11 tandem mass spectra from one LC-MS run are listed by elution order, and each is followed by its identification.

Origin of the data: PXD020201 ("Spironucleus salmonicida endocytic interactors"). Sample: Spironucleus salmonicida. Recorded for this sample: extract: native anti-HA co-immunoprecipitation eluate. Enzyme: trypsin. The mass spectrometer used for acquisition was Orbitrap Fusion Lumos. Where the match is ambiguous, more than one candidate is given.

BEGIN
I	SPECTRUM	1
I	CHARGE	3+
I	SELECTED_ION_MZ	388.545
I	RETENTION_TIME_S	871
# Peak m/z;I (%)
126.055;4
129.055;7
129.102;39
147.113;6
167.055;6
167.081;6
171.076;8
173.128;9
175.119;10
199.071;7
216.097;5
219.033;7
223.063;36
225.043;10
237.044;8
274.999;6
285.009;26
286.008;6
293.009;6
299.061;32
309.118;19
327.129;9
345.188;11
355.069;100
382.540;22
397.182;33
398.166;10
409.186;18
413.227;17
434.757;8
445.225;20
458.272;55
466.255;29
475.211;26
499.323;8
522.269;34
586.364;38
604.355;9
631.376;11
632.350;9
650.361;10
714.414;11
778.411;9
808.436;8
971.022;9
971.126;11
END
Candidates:
1) QSQAVKLSM[+15.9949]R - very strong, 99%
Elemental formula: C47H86N16O16S | From protein: Clathrin heavy chain (SS50377_14164, V6LQ88) | Stretches of unproven order: Q1-S2, Q3-V5, S8-M9
Matched peaks: 175.12: y1, 199.07: b2-NH3, 216.10: b2, 327.13: b3-NH3, 345.19: y3-CH4SO, 382.54: parent-H2O+++, 397.18: b4-H2O, 398.17: b4-NH3, 409.19: y3, 413.23: b8-NH3++, 458.27: y4-CH4SO, 466.26: y8-NH3++, 522.27: y4, 586.36: y5-CH4SO, 632.35: y5-H2O, 650.36: y5

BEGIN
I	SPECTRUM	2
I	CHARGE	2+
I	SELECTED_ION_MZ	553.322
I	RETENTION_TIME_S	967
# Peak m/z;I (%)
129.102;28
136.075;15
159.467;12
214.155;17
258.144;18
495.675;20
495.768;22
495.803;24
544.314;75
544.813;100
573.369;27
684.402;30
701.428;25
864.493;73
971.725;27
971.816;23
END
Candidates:
1) QLYQGIKQK - strong, 90%
Elemental formula: C50H84N14O14 | Stretches of unproven order: Q1-L2, G5-K9
Matched peaks: 129.10: y1-H2O, 136.08: Y immonium, 214.16: a2, 258.14: y2-NH3, 544.31: parent-H2O++, 544.81: parent-NH3++, 573.37: y5, 684.40: y6-NH3, 701.43: y6, 864.49: y7

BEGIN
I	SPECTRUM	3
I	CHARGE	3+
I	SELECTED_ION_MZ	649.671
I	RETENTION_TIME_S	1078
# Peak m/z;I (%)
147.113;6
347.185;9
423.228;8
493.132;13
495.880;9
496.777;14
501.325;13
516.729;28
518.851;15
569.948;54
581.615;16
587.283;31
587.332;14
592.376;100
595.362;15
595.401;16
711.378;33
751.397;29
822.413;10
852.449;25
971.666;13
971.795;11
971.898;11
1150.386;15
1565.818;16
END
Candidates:
1) QIRPTDQQQTAEYIQK - strong, 90%
Elemental formula: C83H135N25O29 | From protein: ZZ-type domain-containing protein (SS50377_12575, V6LUI3) | Stretches of unproven order: Q1-D6, A11-Q15
Matched peaks: 147.11: y1, 347.19: b6-H2O++, 711.38: b6, 751.40: y6, 822.41: b7-NH3, 852.45: y7

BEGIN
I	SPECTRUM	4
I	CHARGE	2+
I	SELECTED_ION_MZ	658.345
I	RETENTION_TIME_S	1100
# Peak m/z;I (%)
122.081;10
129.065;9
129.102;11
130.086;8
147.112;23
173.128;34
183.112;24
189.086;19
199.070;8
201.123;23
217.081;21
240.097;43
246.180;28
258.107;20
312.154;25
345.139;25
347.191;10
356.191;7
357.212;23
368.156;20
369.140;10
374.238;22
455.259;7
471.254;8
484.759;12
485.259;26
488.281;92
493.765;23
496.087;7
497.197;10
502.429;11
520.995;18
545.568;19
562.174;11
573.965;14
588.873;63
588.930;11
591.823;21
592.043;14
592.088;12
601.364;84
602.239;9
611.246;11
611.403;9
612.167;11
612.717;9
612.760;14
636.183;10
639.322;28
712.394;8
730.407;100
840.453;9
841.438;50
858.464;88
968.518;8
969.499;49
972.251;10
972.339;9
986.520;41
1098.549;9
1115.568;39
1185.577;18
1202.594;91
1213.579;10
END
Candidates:
1) ISEQQELNQVK - very strong, 99%
Elemental formula: C55H94N16O21 | From protein: Alanine--tRNA ligase (SS50377_12389, V6LRW9) | Stretches of unproven order: none
Matched peaks: 129.10: y1-H2O, 130.09: y1-NH3, 147.11: y1, 173.13: a2, 183.11: b2-H2O, 189.09: SE-CO internal, 199.07: SE-H2O internal, 201.12: b2, 217.08: SE internal, 240.10: EQ-H2O internal, 246.18: y2, 258.11: EQ internal, 312.15: b3-H2O, 345.14: SEQ internal, 356.19: LNQ internal, 357.21: y3-NH3, 374.24: y3, 455.26: LNQV internal, 471.25: y4-NH3, 484.76: y8-H2O++, 488.28: y4, 493.77: y8++, 601.36: y5, 712.39: y6-H2O, 730.41: y6, 840.45: y7-H2O, 841.44: y7-NH3, 858.46: y7, 968.52: y8-H2O, 969.50: y8-NH3, 986.52: y8, 1115.57: y9, 1185.58: y10-NH3, 1202.59: y10

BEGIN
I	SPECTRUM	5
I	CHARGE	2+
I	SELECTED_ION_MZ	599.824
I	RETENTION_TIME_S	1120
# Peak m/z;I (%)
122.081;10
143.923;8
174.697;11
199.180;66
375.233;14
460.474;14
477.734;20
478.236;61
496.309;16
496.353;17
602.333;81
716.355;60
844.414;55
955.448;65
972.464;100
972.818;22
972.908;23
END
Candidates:
1) LIQQDPEISR - strong, 90%
Elemental formula: C51H87N15O18 | From protein: Uncharacterized protein (SS50377_15783, V6LIE4) | Stretches of unproven order: D5-E7, I8-R10
Matched peaks: 199.18: a2, 375.23: y3, 477.73: y8-H2O++, 478.24: y8-NH3++, 716.36: y6, 844.41: y7, 955.45: y8-NH3, 972.46: y8

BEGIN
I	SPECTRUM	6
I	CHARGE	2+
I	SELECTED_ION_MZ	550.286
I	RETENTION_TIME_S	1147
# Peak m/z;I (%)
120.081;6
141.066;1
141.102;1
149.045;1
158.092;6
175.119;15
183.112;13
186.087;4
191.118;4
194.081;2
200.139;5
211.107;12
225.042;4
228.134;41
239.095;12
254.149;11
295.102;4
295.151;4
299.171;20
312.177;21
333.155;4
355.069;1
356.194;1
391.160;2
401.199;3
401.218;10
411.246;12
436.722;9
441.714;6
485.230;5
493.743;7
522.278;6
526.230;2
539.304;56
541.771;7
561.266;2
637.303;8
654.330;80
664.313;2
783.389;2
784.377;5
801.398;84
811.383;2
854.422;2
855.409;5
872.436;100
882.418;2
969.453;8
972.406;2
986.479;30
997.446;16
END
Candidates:
1) LNAFDQVHR - very strong, 99%
Elemental formula: C48H74N16O14 | From protein: Pyruvate-flavodoxin oxidoreductase 3 (SS50377_15961, K7REL0) | Stretches of unproven order: none
Matched peaks: 120.08: F immonium, 158.09: y1-NH3, 175.12: y1, 186.09: NA internal, 200.14: a2, 211.11: b2-NH3, 228.13: b2, 295.15: y2-NH3, 299.17: b3, 312.18: y2, 333.16: NAF internal, 391.16: FDQ internal, 401.20: y6++, 411.25: y3, 436.72: y7++, 485.23: y8-NH3++, 493.74: y8++, 522.28: y4-NH3, 539.30: y4, 541.77: parent-NH3++, 561.27: b5, 637.30: y5-NH3, 654.33: y5, 783.39: y6-H2O, 784.38: y6-NH3, 801.40: y6, 854.42: y7-H2O, 855.41: y7-NH3, 872.44: y7, 969.45: y8-NH3, 986.48: y8

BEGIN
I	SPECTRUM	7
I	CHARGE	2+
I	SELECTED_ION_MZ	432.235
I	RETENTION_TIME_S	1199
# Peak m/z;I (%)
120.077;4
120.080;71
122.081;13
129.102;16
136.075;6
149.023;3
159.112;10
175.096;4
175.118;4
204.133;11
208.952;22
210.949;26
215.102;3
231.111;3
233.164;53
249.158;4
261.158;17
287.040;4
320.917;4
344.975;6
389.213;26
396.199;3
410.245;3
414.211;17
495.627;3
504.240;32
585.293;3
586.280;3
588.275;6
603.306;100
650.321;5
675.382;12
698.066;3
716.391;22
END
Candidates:
1) FLVDGQGK - strong, 95%
Elemental formula: C39H62N10O12 | From protein: Uncharacterized protein (SS50377_11577, V6LUJ0) | Stretches of unproven order: G5-Q6, G7-K8
Matched peaks: 120.08: F immonium, 129.10: y1-H2O, 204.13: y2, 215.10: VD internal, 233.16: a2, 261.16: b2, 389.21: y4, 504.24: y5, 585.29: y6-H2O, 586.28: y6-NH3, 603.31: y6, 716.39: y7

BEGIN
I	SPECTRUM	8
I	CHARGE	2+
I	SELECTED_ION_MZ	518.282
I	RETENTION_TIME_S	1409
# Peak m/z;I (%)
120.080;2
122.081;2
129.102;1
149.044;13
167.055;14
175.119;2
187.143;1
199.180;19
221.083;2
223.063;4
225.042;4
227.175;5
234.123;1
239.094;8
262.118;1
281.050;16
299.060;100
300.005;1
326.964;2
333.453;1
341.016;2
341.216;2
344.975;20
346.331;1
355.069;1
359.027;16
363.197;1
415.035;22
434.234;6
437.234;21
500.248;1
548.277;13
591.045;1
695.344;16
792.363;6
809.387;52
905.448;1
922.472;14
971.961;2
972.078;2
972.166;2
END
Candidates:
1) ILNFNATSR - very strong, 99%
Elemental formula: C45H74N14O14 | Stretches of unproven order: T7-S8
Matched peaks: 120.08: F immonium, 175.12: y1, 199.18: a2, 227.18: b2, 341.22: b3, 363.20: y3, 434.23: y4, 548.28: y5, 695.34: y6, 792.36: y7-NH3, 809.39: y7, 905.45: y8-NH3, 922.47: y8

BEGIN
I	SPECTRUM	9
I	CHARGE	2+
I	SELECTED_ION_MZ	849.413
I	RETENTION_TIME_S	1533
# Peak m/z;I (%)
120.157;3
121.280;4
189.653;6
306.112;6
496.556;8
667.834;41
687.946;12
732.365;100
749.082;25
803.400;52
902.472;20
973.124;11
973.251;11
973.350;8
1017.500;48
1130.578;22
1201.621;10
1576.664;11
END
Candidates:
1) VYSM[+15.9949]ALDVAPPEYAR - strong, 90%
Elemental formula: C76H116N18O24S | From protein: Intraflagellar transport protein 88 (SS50377_13051, V6LRK5) | Stretches of unproven order: V1-M4, P10-R15
Matched peaks: 306.11: SM[+15.9949]A internal, 732.37: y6, 803.40: y7, 902.47: y8, 1017.50: y9, 1130.58: y10, 1201.62: y11

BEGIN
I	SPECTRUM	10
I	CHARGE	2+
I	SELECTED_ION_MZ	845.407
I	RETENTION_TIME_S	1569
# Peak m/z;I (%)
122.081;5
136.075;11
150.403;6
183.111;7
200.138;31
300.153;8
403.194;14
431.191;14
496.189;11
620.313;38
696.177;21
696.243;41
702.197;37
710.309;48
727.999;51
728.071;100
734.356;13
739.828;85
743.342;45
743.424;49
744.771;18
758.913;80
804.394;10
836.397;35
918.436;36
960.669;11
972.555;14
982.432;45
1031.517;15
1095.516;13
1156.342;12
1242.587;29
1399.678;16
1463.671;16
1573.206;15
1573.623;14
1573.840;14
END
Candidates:
1) QVGYFITM[+15.9949]NPGYAGR - strong, 90%
Elemental formula: C76H112N20O22S | From protein: Dynein heavy chain (SS50377_12114, V6LU11) | Stretches of unproven order: Q1-Y4, T7-M8, P10-R15
Matched peaks: 136.08: Y immonium, 200.14: a2, 431.19: b4-NH3, 620.31: y6, 734.36: y7, 836.40: parent-H2O++, 918.44: y9-CH4SO, 982.43: y9, 1031.52: y10-CH4SO, 1095.52: y10, 1242.59: y11

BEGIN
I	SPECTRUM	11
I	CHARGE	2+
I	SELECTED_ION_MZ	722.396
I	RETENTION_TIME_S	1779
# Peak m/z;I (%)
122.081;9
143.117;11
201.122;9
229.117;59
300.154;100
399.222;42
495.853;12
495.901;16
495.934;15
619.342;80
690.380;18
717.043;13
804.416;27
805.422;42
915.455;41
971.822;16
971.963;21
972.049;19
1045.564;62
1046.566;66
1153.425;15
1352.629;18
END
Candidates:
1) IDAVLQNAPDFIK - very strong, 99%
Elemental formula: C66H106N16O20 | From protein: Pyruvate-flavodoxin oxidoreductase 3 (SS50377_15961, K7REL0) | Stretches of unproven order: I1-D2, L5-Q6, P9-K13
Matched peaks: 201.12: a2, 229.12: b2, 300.15: b3, 399.22: b4, 619.34: y5, 690.38: y6, 804.42: y7, 915.46: y8-NH3, 1045.56: y9, 1046.57: y9 isotope